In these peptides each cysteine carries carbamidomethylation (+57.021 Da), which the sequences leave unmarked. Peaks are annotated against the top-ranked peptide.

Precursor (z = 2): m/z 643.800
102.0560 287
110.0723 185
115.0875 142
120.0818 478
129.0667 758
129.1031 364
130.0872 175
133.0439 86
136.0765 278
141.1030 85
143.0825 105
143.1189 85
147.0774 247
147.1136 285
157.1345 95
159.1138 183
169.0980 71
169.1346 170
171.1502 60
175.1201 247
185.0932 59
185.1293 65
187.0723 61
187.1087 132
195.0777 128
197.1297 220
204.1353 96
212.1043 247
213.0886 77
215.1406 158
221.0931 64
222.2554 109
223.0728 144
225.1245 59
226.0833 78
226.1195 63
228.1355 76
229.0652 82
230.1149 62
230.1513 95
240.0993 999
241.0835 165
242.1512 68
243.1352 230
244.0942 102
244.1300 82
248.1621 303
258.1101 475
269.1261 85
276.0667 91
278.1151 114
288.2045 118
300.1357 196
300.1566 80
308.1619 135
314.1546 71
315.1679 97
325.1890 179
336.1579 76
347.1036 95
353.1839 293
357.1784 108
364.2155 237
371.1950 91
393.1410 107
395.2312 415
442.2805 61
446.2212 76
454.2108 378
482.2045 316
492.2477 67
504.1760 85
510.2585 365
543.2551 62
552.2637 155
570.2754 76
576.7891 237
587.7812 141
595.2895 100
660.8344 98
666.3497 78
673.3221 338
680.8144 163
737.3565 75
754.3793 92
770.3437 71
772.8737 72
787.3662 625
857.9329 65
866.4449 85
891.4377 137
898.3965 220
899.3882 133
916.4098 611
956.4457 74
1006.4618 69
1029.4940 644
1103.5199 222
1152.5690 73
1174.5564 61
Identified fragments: 147.1136 (y1), 248.1621 (y2), 395.2312 (y3), 510.2585 (y4), 673.3221 (y5), 787.3662 (y6), 916.4098 (y7), 1029.4940 (y8), 258.1101 (b2), 371.1950 (b3), 129.1031 (y1-H2O), 130.0872 (y1-NH3), 230.1513 (y2-H2O), 492.2477 (y4-H2O), 770.3437 (y6-NH3), 898.3965 (y7-H2O), 899.3882 (y7-NH3), 570.2754 (y9-H2O^2), 240.0993 (b2-H2O), 241.0835 (b2-NH3), 353.1839 (b3-H2O), 102.0560 (a1), 230.1149 (a2), 215.1406 (internal LE-CO), 225.1245 (internal LE-H2O), 226.0833 (internal EN-H2O), 242.1512 (internal QL), 243.1352 (internal LE), 244.0942 (internal EN), 278.1151 (internal NY), 357.1784 (internal LEN), 393.1410 (internal NYD), 120.0818 (F immonium), 136.0765 (Y immonium)
Possible identities:
- EQLENYDFTK (confidence 99%)
PTMs: none; Theoretical neutral mass: 1285.5826 Da; Explained intensity: 51%; Source protein: EH domain-containing protein 4 (EHD4, Q9H223); Stretches of unproven order: E1-Q2

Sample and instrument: The sample originates from Homo sapiens. The sample: material: kidney tissue; method: LC-MS/MS, Q Exactive HF. Fragmentation = HCD.